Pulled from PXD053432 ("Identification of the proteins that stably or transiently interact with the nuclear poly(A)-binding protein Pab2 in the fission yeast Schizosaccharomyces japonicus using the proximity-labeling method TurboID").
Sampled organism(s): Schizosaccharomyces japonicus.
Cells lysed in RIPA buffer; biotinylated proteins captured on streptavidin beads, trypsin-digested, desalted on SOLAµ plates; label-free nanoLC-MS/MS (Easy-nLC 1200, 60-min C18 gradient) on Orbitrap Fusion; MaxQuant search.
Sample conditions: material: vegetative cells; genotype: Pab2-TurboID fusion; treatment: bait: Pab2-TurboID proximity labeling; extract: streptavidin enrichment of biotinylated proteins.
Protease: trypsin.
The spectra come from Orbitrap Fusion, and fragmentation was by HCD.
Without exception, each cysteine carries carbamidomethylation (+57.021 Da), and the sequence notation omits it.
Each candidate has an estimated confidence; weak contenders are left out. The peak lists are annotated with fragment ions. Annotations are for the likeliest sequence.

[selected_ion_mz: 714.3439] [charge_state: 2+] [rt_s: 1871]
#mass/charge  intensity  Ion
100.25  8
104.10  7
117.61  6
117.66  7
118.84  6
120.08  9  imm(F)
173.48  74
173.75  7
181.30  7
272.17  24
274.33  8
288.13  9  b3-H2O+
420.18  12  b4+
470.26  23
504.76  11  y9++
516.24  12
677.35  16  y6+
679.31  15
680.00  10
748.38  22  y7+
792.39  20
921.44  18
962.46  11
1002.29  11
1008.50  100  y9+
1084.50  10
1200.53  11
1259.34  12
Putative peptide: ASFNPYASTQDVK, probable
Mods: none
Matched intensity: 37%
Protein's organism: Schizosaccharomyces japonicus